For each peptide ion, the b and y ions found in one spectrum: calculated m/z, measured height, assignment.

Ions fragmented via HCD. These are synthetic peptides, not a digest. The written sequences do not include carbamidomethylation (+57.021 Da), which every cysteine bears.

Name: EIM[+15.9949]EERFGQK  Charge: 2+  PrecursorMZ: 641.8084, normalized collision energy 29
147.113 [52%] [y1]
243.134 [24%] [b2]
275.171 [6%] [y2]
332.193 [15%] [y3]
382.706 [5%] [y6^2+]
390.169 [8%] [b3]
447.227 [6%] [y7^2+]
479.261 [15%] [y4]
519.212 [5%] [b4]
520.745 [100%] [y8^2+]
577.287 [40%] [y9^2+]
635.362 [37%] [y5]
764.405 [40%] [y6]
804.356 [13%] [b6]
893.448 [66%] [y7]
1008.445 [13%] [b8]
1040.483 [74%] [y8]
1136.504 [32%] [b9]

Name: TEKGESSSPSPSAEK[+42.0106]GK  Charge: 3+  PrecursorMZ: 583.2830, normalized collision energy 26
204.134 [2%] [y2]
231.098 [4%] [b2]
374.240 [4%] [y3]
379.706 [100%] [y7^2+]
403.680 [5%] [b8^2+]
423.222 [3%] [y8^2+]
452.206 [4%] [b9^2+]
471.748 [66%] [y9^2+]
495.722 [11%] [b10^2+]
503.282 [5%] [y4]
515.264 [8%] [y10^2+]
545.257 [4%] [b5]
574.320 [9%] [y5]
632.289 [4%] [b6]
661.352 [16%] [y6]
719.321 [7%] [b7]
758.404 [95%] [y7]
806.353 [45%] [b8]
845.436 [19%] [y8]
942.489 [19%] [y9]
990.437 [26%] [b10]

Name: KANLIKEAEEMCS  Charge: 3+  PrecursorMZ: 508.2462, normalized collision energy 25
106.050 [43%] [y1]
200.139 [3%] [b2]
266.081 [46%] [y2]
314.182 [3%] [b3]
397.121 [4%] [y3]
399.248 [1%] [b7^2+]
427.266 [12%] [b4]
434.766 [3%] [b8^2+]
499.287 [10%] [b9^2+]
540.350 [46%] [b5]
563.809 [78%] [b10^2+]
629.329 [100%] [b11^2+]
668.445 [3%] [b6]
709.344 [34%] [b12^2+]
797.488 [2%] [b7]
868.525 [2%] [b8]
997.568 [2%] [b9]
1126.610 [3%] [b10]
1257.651 [2%] [b11]

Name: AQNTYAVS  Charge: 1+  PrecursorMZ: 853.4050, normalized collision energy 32
200.103 [100%] [b2]
314.146 [39%] [b3]
415.194 [51%] [b4]
578.257 [24%] [b5]
649.294 [31%] [b6]
748.362 [9%] [b7]

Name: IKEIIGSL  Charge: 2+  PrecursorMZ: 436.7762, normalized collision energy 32
132.102 [100%] [y1]
219.134 [54%] [y2]
242.186 [18%] [b2]
276.155 [13%] [y3]
371.229 [55%] [b3]
389.239 [6%] [y4]
484.313 [36%] [b4]
502.324 [2%] [y5]
597.397 [8%] [b5]
654.419 [6%] [b6]
741.451 [21%] [b7]
759.461 [21%] [y7]

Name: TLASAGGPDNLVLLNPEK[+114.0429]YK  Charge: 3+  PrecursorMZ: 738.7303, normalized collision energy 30
147.113 [5%] [y1]
215.139 [79%] [b2]
286.176 [20%] [b3]
310.176 [12%] [y2]
373.208 [6%] [b4]
389.708 [12%] [y5^2+]
444.245 [4%] [b5]
446.730 [4%] [y6^2+]
501.267 [2%] [b6]
552.314 [14%] [y3]
558.288 [2%] [b7]
559.814 [3%] [y8^2+]
681.357 [6%] [y4]
770.368 [3%] [b9]
778.409 [100%] [y5]
828.951 [9%] [y13^2+]
857.462 [7%] [y14^2+]
884.411 [16%] [b10]
885.973 [11%] [y15^2+]
892.452 [67%] [y6]
921.491 [7%] [y16^2+]
965.007 [6%] [y17^2+]
997.495 [18%] [b11]
1000.526 [15%] [y18^2+]
1005.536 [43%] [y7]
1096.563 [8%] [b12]
1118.620 [60%] [y8]
1209.647 [2%] [b13]
1217.689 [33%] [y9]
1330.773 [5%] [y10]
1444.816 [2%] [y11]